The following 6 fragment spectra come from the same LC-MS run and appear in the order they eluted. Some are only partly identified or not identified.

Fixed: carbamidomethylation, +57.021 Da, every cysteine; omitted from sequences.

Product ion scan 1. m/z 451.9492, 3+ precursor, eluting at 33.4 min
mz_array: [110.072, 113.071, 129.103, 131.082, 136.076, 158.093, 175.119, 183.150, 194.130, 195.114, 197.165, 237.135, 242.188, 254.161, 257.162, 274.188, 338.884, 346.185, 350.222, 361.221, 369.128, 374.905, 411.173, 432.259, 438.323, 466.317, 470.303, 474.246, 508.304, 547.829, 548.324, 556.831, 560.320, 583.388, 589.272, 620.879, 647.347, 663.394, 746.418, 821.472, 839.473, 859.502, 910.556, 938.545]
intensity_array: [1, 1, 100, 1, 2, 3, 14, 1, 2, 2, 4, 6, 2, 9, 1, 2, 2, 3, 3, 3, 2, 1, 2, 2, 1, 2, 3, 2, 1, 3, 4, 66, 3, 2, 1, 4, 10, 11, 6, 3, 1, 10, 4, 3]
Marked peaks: {"158.093": "y(1)-NH3", "175.119": "y(1)", "242.188": "b(2)", "254.161": "internal-PR", "257.162": "y(2)-NH3", "274.188": "y(2)", "361.221": "y(3)", "432.259": "y(4)", "466.317": "internal-PRIV", "508.304": "y(10)++", "547.829": "y(11)-H2O++", "548.324": "y(11)-NH3++", "556.831": "y(11)++", "620.879": "y(12)++", "647.347": "y(7)", "746.418": "y(8)", "859.502": "y(9)"}
Proposed peptide: IKPRIVGGTASVR - high
Intensity explained: 45%
Bond coverage: 10 of 12
Precursor neutral mass: 1352.826 Da
Residues whose order the peaks leave open: G7-T9

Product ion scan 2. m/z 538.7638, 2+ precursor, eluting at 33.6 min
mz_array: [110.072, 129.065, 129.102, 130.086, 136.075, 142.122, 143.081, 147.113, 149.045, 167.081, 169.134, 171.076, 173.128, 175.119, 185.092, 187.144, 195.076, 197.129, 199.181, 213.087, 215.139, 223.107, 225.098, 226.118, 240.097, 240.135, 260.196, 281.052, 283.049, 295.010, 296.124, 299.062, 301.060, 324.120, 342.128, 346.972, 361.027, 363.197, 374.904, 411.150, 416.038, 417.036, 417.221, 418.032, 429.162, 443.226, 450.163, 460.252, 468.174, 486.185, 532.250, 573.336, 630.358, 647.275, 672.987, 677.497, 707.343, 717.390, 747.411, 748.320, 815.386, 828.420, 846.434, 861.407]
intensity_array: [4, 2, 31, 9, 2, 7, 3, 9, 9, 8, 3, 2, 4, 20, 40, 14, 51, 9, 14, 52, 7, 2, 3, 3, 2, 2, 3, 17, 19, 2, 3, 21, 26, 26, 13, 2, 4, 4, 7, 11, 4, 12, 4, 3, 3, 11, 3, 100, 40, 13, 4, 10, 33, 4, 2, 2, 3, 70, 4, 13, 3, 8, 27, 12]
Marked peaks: {"167.081": "internal-PS-H2O", "175.119": "y(1)", "185.092": "internal-PS", "213.087": "b(2)-H2O", "342.128": "b(3)-H2O", "363.197": "y(3)", "429.162": "b(4)-H2O", "443.226": "y(4)-NH3", "460.252": "y(4)", "486.185": "b(5)-H2O", "573.336": "y(5)", "630.358": "y(6)", "717.390": "y(7)", "828.420": "y(8)-H2O", "846.434": "y(8)"}
Proposed peptide: (+42.01)-TSESGLPSTR - high
Intensity explained: 48%
Bond coverage: 7 of 9
Precursor neutral mass: 1075.513 Da
Residues whose order the peaks leave open: T1-S2, S8-T9

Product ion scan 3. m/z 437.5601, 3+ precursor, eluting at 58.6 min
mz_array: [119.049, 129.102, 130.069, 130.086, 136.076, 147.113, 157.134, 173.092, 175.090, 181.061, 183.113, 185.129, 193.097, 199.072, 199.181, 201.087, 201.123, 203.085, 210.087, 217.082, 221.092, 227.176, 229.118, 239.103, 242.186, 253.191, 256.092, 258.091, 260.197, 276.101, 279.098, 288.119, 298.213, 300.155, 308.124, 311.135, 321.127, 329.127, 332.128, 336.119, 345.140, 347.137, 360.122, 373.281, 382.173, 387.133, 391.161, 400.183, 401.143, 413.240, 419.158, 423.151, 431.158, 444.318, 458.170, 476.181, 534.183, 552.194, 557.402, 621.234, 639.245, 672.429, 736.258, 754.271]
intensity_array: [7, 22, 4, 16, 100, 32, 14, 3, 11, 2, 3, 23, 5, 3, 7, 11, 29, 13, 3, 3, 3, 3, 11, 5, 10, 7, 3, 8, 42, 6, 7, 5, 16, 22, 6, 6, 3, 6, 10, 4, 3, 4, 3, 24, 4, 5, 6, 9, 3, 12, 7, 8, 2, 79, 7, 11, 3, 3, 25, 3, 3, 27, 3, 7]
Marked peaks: {"129.102": "y(1)-H2O", "130.086": "y(1)-NH3", "136.076": "Imm-Y", "147.113": "y(1)", "157.134": "internal-IA-CO", "173.092": "internal-AE-CO", "175.090": "a(2)", "185.129": "internal-IA", "193.097": "internal-GY-CO", "199.072": "internal-ES-H2O", "199.181": "internal-LL-CO", "201.087": "internal-AE", "201.123": "internal-DI-CO", "203.085": "b(2)", "217.082": "internal-ES", "221.092": "internal-GY", "227.176": "internal-LL", "229.118": "internal-DI", "242.186": "y(2)-H2O", "260.197": "y(2)", "279.098": "internal-YD", "288.119": "internal-AES", "298.213": "internal-IAL", "300.155": "internal-DIA", "308.124": "internal-SGY", "332.128": "b(3)", "336.119": "internal-GYD", "345.140": "internal-AESG", "373.281": "y(3)", "391.161": "a(4)", "413.240": "internal-DIAL", "419.158": "b(4)", "423.151": "internal-SGYD", "444.318": "y(4)", "458.170": "b(5)-H2O", "476.181": "b(5)", "557.402": "y(5)", "621.234": "b(6)-H2O", "639.245": "b(6)", "672.429": "y(6)", "736.258": "b(7)-H2O", "754.271": "b(7)"}
Proposed peptide: MAESGYDIALLK - high
Intensity explained: 87%
Bond coverage: 10 of 11
Precursor neutral mass: 1309.658 Da
Residues whose order the peaks leave open: M1-A2

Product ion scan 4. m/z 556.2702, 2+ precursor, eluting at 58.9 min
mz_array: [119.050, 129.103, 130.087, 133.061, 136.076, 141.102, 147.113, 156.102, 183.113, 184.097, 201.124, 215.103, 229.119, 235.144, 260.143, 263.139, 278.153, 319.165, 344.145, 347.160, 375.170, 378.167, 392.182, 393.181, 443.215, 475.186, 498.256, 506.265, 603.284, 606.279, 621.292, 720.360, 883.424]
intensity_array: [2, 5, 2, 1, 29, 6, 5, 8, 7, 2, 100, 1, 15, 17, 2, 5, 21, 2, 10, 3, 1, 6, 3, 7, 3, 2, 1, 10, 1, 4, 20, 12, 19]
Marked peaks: {"129.103": "y(1)-H2O", "130.087": "y(1)-NH3", "136.076": "Imm-Y", "147.113": "y(1)", "201.124": "a(2)", "215.103": "internal-VD", "229.119": "b(2)", "235.144": "internal-YV-CO", "260.143": "y(2)-H2O", "263.139": "internal-YV", "278.153": "y(2)", "344.145": "internal-DLD", "375.170": "y(3)-H2O", "378.167": "internal-YVD", "392.182": "b(3)", "393.181": "y(3)", "443.215": "internal-VDLD", "475.186": "internal-DLDM", "506.265": "y(4)", "603.284": "y(5)-H2O", "606.279": "b(5)", "621.292": "y(5)", "720.360": "y(6)", "883.424": "y(7)"}
Proposed peptide: DIYVDLDMK - high
Intensity explained: 90%
Bond coverage: 7 of 8
Precursor neutral mass: 1110.526 Da
Residues whose order the peaks leave open: D1-I2

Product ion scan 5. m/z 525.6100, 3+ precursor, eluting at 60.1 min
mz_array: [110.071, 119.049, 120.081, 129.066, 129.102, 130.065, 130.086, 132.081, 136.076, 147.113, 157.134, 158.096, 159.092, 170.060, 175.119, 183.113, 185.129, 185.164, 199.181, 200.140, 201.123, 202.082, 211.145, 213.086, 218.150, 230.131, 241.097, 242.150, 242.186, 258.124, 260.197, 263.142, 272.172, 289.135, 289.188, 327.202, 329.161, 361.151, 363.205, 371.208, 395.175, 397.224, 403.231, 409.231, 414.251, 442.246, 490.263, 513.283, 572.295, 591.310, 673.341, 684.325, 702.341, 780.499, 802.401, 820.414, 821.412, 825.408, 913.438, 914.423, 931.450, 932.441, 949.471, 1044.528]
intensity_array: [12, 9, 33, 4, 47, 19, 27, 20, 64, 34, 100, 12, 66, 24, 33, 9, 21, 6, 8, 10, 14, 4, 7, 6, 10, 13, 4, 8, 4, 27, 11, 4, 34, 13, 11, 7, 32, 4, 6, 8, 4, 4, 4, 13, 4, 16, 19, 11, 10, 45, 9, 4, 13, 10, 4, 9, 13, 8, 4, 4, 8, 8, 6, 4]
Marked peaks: {"129.102": "y(1)-H2O", "130.086": "y(1)-NH3", "147.113": "y(1)", "157.134": "a(2)", "159.092": "Imm-W", "185.129": "b(2)", "200.140": "y(2)-H2O", "201.123": "y(2)-NH3", "202.082": "internal-SN", "218.150": "y(2)", "230.131": "internal-WA-CO", "258.124": "internal-WA", "289.188": "y(3)", "329.161": "internal-WAA", "371.208": "b(3)", "403.231": "y(4)", "414.251": "a(4)", "442.246": "b(4)", "490.263": "y(5)", "513.283": "b(5)", "591.310": "y(6)", "702.341": "y(7)-NH3", "802.401": "y(8)-H2O", "820.414": "y(8)", "931.450": "y(9)-H2O", "932.441": "y(9)-NH3", "1044.528": "y(10)-H2O"}
Proposed peptide: AIWAALQ(+0.98)TQTSNAAK - medium; AIWAALQTQ(+0.98)TSNAAK - very low
Localization is not certain.
Precursor neutral mass: 1573.808 Da

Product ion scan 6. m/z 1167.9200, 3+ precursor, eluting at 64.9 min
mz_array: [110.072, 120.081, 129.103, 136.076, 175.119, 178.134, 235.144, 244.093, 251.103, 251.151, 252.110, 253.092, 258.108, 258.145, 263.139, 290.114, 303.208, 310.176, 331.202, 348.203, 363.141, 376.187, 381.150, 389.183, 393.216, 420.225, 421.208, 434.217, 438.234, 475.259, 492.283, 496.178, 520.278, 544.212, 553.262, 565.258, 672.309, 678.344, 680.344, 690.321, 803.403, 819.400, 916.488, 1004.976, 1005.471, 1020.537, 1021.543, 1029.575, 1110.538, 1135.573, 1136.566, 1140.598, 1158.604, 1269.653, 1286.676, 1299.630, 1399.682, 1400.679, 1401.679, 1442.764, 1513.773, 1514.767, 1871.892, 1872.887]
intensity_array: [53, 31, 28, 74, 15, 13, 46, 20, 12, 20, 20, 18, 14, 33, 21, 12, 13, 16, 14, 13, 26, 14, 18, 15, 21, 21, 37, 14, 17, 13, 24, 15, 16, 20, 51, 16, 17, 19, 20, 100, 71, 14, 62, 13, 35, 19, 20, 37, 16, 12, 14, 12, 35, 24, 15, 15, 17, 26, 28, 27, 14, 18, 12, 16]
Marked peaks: {"110.072": "Imm-H", "120.081": "Imm-F", "129.103": "y(1)-H2O", "136.076": "Imm-Y", "235.144": "a(2)", "244.093": "internal-N(+0.98)Q", "251.103": "internal-YS", "251.151": "internal-IH", "253.092": "internal-HD", "258.108": "internal-QE", "258.145": "internal-KE", "263.139": "b(2)", "310.176": "y(2)", "381.150": "internal-HDQ", "389.183": "b(4)-H2O", "420.225": "y(3)-H2O", "421.208": "y(3)-NH3", "438.234": "y(3)", "492.283": "a(5)", "520.278": "b(5)", "544.212": "internal-HDQY", "553.262": "y(4)", "672.309": "y(5)-H2O", "690.321": "y(5)", "803.403": "y(6)", "916.488": "y(7)", "1029.575": "y(8)", "1140.598": "y(9)-H2O", "1269.653": "y(10)-NH3", "1286.676": "y(10)", "1442.764": "y(12)"}
Proposed peptide: VYSGILN(+0.98)QSEIKEDTSFFGVQEIIIHDQYK - low; VYSGILNQ(+0.98)SEIKEDTSFFGVQEIIIHDQYK - very low; VYSGILNQSEIKEDTSFFGVQEIIIHDQYK with an M+1 precursor - very low
Precursor neutral mass: 3500.738 Da

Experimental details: Biological source: Homo sapiens. The digest was prepared with trypsin. Fragmentation was done with HCD.